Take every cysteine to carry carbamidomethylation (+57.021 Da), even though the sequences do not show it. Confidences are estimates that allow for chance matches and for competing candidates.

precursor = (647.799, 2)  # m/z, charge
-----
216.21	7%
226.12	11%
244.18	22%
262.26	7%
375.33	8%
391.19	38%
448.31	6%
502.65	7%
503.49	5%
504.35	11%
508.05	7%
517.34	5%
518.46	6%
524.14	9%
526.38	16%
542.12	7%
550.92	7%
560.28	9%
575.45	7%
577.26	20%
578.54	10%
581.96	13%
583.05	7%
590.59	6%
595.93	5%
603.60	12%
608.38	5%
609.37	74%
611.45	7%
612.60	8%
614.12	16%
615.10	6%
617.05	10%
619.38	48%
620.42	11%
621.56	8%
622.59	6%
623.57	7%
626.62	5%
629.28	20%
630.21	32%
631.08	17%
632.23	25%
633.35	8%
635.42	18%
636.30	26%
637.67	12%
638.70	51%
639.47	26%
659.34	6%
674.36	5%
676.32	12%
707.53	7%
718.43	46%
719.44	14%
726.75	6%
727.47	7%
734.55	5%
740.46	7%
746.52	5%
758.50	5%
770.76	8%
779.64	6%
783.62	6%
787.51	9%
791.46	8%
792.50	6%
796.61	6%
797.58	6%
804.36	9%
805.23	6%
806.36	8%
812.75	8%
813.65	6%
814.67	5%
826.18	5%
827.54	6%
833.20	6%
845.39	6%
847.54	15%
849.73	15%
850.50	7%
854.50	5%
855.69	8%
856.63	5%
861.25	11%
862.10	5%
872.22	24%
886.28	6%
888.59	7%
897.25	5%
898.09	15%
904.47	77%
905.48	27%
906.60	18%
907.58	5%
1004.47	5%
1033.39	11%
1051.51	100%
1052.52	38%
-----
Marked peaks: 262.26 [y2 +SR]; 375.33 [y3 +I]; 504.35 [y4 +E]; 619.38 [y5 +D]; 718.43 [y6 +V]; 847.54 [y7 +E]; 904.47 [y8 +G]; 1051.51 [y9 +F]; 526.38 [y9++]; 244.18 [b2 +NE]; 391.19 [b3 +F]; 448.31 [b4 +G]; 577.26 [b5 +E]; 676.32 [b6 +V]; 791.46 [b7 +D]; 1033.39 [b9 +EI]; 226.12 [b2-H2O]; 560.28 [b5-NH3]; 659.34 [b6-NH3]; 216.21 [a2]; 638.70 [precursor-H2O++]; 620.42 [y5 isotope]; 719.44 [y6 isotope]; 905.48 [y8 isotope]; 1052.52 [y9 isotope]
Matches:
* NEFGEVDEISR (99%)
Formula: C54H83N15O22
Measured neutral mass: 1293.583 Da
Residues the ladder does not order: N1-E2, S10-R11

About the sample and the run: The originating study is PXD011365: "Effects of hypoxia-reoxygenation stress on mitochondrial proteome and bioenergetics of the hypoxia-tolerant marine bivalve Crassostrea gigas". Sampled organism(s): Magallana gigas. Sample conditions: material: gill mitochondria; extract: phosphoprotein-enriched mitochondrial proteins. Proteins were subjected to digestion with trypsin. Ions fragmented via CID. Fragment tolerance: 0.5 m/z.